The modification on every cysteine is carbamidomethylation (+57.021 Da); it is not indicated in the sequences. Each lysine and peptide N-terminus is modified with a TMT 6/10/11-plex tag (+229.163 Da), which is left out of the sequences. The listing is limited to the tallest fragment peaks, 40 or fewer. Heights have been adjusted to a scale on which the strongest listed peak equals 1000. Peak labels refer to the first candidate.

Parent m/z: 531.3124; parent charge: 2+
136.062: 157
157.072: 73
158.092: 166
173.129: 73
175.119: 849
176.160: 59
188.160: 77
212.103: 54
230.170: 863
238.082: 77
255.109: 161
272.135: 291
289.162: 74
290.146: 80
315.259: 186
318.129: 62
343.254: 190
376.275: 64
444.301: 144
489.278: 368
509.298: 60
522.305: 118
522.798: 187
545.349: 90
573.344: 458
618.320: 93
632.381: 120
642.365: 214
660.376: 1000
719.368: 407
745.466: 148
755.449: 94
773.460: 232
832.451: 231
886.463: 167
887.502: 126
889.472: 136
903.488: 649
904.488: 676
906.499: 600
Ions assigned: 158.092 (y1-NH3) | 175.119 (y1) | 230.170 (tag ion) | 272.135 (y2-NH3) | 289.162 (y2) | 315.259 (a1) | 318.129 (internal-TES) | 343.254 (b1) | 444.301 (b2) | 489.278 (y4) | 522.305 (precursor-H2O++) | 522.798 (precursor-NH3++) | 545.349 (a3) | 573.344 (b3) | 618.320 (y5) | 632.381 (a4) | 642.365 (b4-H2O) | 660.376 (b4) | 719.368 (y6) | 745.466 (a5) | 755.449 (b5-H2O) | 773.460 (b5) | 887.502 (b6)
Assignment: LTESINR, probability 99%
Modified residues: only the fixed ones
Backbone bonds with an ion: 6 of 6
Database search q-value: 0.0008
Protein match: DNA replication licensing factor MCM3 (MCM3, P25205)
Observed mass: 1060.610 Da
Order taken from the database: none

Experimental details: The origin of the sample is Homo sapiens. The sample: material: cells; medium: IMDM with GlutaMAX and 10% fetal bovine serum; extract: pSer/pThr phosphopeptides (Ti4+-IMAC). Digestion protease: trypsin. Fragmentation: HCD; instrument: Q Exactive Plus.